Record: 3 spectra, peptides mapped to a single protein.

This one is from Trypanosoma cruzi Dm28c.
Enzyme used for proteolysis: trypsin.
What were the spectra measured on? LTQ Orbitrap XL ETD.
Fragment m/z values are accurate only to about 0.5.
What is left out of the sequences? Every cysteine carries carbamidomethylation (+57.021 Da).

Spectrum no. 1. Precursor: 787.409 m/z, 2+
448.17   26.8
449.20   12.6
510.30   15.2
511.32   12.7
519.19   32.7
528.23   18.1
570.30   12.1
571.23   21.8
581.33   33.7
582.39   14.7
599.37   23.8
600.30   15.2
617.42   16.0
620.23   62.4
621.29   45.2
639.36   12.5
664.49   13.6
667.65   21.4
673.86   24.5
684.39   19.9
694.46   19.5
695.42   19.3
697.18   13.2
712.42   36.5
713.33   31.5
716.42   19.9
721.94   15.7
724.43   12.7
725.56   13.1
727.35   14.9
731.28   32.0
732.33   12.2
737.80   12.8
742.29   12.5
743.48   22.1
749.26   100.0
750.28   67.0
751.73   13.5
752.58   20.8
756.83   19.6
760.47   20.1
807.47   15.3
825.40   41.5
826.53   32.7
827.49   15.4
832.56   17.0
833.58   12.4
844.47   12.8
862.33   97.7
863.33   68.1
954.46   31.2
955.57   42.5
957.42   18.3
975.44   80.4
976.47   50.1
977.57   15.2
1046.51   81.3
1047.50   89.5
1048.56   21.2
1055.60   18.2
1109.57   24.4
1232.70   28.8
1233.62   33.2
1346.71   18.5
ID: EVLWALLETADDAK [99%]
Peak labels:
y4 448.17
b4-18 510.30
y5 519.19
b4 528.23
a5 571.23
b5-18 581.33
b5-18 13C 582.39
b5 599.37
y6 620.23
a6 684.39
b6 712.42
y7 749.26
b7-18 807.47
b7 825.40
y8 862.33
y8 13C 863.33
b8 954.46
y9-18 957.42
y9 975.44
y9 13C 976.47
y10 1046.51
b9 1055.60
y11 1232.70

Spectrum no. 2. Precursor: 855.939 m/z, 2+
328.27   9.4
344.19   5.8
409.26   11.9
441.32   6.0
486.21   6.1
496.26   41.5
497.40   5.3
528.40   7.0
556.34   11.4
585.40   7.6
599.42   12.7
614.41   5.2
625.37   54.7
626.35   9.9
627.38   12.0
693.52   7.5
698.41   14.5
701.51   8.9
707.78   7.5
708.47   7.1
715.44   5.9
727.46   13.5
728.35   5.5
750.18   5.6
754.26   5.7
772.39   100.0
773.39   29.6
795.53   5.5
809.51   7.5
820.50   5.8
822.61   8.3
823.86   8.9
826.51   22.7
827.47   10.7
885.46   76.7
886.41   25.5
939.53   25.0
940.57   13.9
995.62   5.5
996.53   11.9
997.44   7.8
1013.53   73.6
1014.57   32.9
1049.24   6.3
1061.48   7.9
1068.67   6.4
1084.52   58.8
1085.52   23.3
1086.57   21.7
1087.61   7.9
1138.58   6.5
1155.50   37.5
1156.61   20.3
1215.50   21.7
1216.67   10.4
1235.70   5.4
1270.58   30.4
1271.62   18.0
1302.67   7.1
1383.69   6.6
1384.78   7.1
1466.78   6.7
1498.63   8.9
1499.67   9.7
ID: LVDLDAAQLFESYAR [99%]
Peak labels:
b3 328.27
y3 409.26
b4 441.32
y4 496.26
y4 13C 497.40
a5 528.40
b5 556.34
a6 599.42
y5 625.37
y5 13C 626.35
b6 627.38
b7 698.41
y6 772.39
y6 13C 773.39
b8-17 809.51
b8 826.51
b8 13C 827.47
y7 885.46
y7 13C 886.41
b9 939.53
b9 13C 940.57
y8-18 995.62
y8-17 996.53
y8-17 13C 997.44
y8 1013.53
y8 13C 1014.57
b10-18 1068.67
y9 1084.52
y9 13C 1085.52
y10-17 1138.58
y10 1155.50
y10 13C 1156.61
b11 1215.50
b11 13C 1216.67
y11 1270.58
y11 13C 1271.62
b12 1302.67
y12 1383.69
y12 13C 1384.78
y13 1498.63
y13 13C 1499.67

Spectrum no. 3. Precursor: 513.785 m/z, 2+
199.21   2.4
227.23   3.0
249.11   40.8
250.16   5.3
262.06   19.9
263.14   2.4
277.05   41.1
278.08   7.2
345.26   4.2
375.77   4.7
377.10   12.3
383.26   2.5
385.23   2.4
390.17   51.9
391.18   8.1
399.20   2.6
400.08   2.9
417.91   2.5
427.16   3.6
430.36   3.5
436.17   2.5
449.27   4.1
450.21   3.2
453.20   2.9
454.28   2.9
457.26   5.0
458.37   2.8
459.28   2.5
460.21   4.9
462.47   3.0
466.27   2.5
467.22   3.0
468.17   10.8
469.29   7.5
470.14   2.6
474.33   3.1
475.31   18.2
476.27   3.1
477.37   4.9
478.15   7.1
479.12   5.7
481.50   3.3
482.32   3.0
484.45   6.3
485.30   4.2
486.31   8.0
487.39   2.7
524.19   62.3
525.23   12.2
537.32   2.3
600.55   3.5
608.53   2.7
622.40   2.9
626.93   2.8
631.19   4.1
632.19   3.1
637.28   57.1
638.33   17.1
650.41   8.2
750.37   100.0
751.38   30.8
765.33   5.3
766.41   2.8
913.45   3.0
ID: LYLLFDSR [99%]
Peak labels:
a2 249.11
y2 262.06
b2 277.05
y3 377.10
b3 390.17
b3 13C 391.18
a4 475.31
y4 524.19
y4 13C 525.23
y5 637.28
y5 13C 638.33
b5 650.41
y6 750.37
y6 13C 751.38
b6 765.33
b6 13C 766.41
y7 913.45

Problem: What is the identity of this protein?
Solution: Pre-mRNA-splicing factor SYF1 (TCDM_08920, V5ARA5).

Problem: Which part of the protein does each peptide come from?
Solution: LYLLFDSR (167-174), EVLWALLETADDAK (275-288), LVDLDAAQLFESYAR (404-418).

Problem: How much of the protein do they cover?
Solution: The peptides cover 37 of the 789 residues, i.e. 5%.